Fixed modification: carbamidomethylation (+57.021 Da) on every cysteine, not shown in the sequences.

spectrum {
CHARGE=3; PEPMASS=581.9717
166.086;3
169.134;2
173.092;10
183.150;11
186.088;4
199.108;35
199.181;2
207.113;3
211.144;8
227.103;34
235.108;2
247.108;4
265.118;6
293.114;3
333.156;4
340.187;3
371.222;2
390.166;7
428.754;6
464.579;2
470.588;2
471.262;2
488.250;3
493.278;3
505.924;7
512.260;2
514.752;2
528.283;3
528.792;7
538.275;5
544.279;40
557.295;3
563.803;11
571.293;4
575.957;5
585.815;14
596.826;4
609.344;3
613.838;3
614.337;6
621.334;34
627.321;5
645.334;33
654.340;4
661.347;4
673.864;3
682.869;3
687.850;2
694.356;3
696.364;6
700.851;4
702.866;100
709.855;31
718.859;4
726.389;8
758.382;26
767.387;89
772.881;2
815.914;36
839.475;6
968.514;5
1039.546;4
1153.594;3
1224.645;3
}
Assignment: LPEYANAEIVRTRDP, very high
PTMs: none | Calculated monoisotopic mass: 1742.8951 Da | Mass error: -1.1 ppm | Explained intensity: 73% | Backbone bonds with an ion: 9 of 14 | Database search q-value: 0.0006 | Protein: MYG1 exonuclease (Myg1, Q9JK81) | Species: Mus musculus | Precursor neutral mass: 1742.893 Da | Order not fixed by the main ion series: I9-R11, T12-P15
Fragment matches: y12²⁺ at 702.866 | y13²⁺ at 767.387 | y14³⁺ at 544.279 | y14²⁺ at 815.914 | int. PE-CO at 199.108 | y11²⁺ at 621.334 | int. PE at 227.103 | y13-H2O²⁺ at 758.382 | y10²⁺ at 585.815 | a2 at 183.150 | b2 at 211.144 | y6-NH3 at 726.389 | int. PEY at 390.166 | y9²⁺ at 528.792 | y7²⁺ at 428.754 | int. EY-CO at 265.118 | y7-NH3 at 839.475 | y8-NH3 at 968.514 | y5-NH3 at 627.321 | int. AN at 186.088 | y9-NH3 at 1039.546 | b3 at 340.187 | y4 at 488.250 | y10-NH3 at 1153.594 | y12-NH3²⁺ at 694.356 | int. YA-CO at 207.113 | y11-NH3 at 1224.645 | y8²⁺ at 493.278 | int. EY at 293.114 | int. YA at 235.108

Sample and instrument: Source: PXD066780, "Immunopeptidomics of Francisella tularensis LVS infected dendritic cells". Was there a digestion step? No, the peptides were measured without protease treatment. Acquisition instrument: Q Exactive.